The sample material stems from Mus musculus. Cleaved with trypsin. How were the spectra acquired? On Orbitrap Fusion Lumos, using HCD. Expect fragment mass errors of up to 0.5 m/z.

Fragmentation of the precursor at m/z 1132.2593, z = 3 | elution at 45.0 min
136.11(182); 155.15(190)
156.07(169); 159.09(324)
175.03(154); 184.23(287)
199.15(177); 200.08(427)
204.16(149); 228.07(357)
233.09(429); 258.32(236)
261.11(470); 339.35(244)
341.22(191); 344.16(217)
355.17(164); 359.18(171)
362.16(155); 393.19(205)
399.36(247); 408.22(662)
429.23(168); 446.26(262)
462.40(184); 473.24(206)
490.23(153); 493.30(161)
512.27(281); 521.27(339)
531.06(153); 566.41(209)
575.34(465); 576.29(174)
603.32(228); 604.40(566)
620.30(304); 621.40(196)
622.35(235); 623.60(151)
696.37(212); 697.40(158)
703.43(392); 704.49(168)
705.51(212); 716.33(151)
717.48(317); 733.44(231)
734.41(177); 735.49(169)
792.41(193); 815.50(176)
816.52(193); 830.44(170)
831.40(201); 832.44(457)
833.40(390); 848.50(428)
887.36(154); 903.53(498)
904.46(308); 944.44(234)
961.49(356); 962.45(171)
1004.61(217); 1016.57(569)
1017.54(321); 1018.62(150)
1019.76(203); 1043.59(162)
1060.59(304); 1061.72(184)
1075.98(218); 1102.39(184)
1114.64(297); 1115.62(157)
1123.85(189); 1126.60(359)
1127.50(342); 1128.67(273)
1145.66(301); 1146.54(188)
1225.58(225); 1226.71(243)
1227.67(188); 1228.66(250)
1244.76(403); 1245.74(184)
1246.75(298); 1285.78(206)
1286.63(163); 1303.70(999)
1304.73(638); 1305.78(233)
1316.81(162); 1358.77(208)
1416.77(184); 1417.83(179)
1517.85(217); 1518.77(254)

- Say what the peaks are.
  136.11 → Imm-Y
200.08 → a2
228.07 → b2
341.22 → b3-H2O
359.18 → b3
429.23 → y4-NH3
446.26 → y4
473.24 → b4
575.34 → y5
576.29 → y5 isotope
603.32 → b5-NH3
620.30 → b5
703.43 → y6
704.49 → y6 isotope
733.44 → b6
830.44 → b7-H2O
831.40 → b7-NH3
832.44 → y7
848.50 → b7
903.53 → y8
904.46 → y8 isotope
961.49 → b8
962.45 → b8 isotope
1016.57 → y9
1017.54 → y9 isotope
1019.76 → y18++
1043.59 → b9-NH3
1060.59 → b9
1061.72 → b9 isotope
1075.98 → y19++
1114.64 → b10-NH3
1115.62 → b10-NH3 isotope
1126.60 → precursor-H2O+++
1145.66 → y10
1146.54 → y10 isotope
1226.71 → b11-H2O
1228.66 → y11-H2O
1244.76 → b11
1245.74 → b11 isotope
1246.75 → y11 or b22++
1303.70 → y12
1304.73 → y12 isotope
1416.77 → y13
1417.83 → y13 isotope
1517.85 → y14
1518.77 → y27++

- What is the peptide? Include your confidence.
  NIMNFIDIVAIIPYFITLGTEIAEQEGNQK
Certainty: confident, 99%

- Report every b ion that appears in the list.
  b2, b3, b4, b5, b6, b7, b8, b9 and b11.

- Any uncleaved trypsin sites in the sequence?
  Missed cleavages: none.

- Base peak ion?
  Identity of m/z 1303.70: y12 - the last 12 residues (GTEIAEQEGNQK), charge 1+.